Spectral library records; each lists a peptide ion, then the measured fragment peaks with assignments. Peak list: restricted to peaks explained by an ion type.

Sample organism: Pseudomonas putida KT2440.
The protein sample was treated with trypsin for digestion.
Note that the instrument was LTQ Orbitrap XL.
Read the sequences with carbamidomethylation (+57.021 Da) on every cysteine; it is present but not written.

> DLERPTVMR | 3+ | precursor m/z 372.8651
86.097 100 Imm-L/I
175.118 15 y1
201.123 50 a2
306.158 5 y2
380.217 13 y6^2
435.733 9 y7-18^2
444.738 56 y7^2
501.276 2 y8^2
603.328 6 y5
Confidence in the match: almost certain, 99%

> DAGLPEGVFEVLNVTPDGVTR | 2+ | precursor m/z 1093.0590
187.071 11 b2
244.092 81 b3
284.125 5 internal PEG
383.190 21 internal PEGV
432.259 38 y4
644.333 69 y6
745.384 79 y7
844.446 5 y8
914.969 56 y17^2
915.477 72 y17^2 isotope
958.495 57 y9
1071.577 59 y10
1084.553 6 precursor-17^2
1170.643 19 y11
1299.692 21 y12
1446.750 75 y13
1602.854 11 y15
1828.933 100 y17
Confidence in the match: almost certain, 99%